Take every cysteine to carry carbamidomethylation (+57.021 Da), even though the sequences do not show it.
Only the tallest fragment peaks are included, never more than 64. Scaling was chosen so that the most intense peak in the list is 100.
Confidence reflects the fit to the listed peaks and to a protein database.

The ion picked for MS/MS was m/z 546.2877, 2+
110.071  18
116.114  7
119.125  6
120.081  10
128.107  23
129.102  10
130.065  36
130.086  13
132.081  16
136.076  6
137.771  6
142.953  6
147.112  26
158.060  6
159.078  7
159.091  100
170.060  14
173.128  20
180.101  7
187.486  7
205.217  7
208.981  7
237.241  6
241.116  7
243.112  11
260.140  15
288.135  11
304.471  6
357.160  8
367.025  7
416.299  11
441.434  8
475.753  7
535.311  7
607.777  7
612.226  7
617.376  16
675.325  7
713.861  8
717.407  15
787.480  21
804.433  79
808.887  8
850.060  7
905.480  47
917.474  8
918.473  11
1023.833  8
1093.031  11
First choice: WTSWDRLK
Est. probability: 0.99
Modified residues: none
Chemical formula: C51H74N14O13
Theoretical neutral mass: 1090.5560 Da
Precursor error: +4.5 ppm
Explained intensity: 47%
Backbone bonds with an ion: 5 of 7
Protein: Ubiquitin-like modifier-activating enzyme 7 (UBA7, P41226)
Residues: 911-918
Residues whose order the peaks leave open: W4-D5, R6-L7
Marked peaks: imm W at 159.091, y6 at 804.433, y7 at 905.480, y1 at 147.112, a2 at 260.140, y5 at 717.407, y1-NH3 at 130.086, b2 at 288.135, y3 at 416.299, y1-H2O at 129.102, b3-H2O at 357.160

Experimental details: Organism(s): Homo sapiens. The protease used was trypsin. Method used for fragmentation: HCD.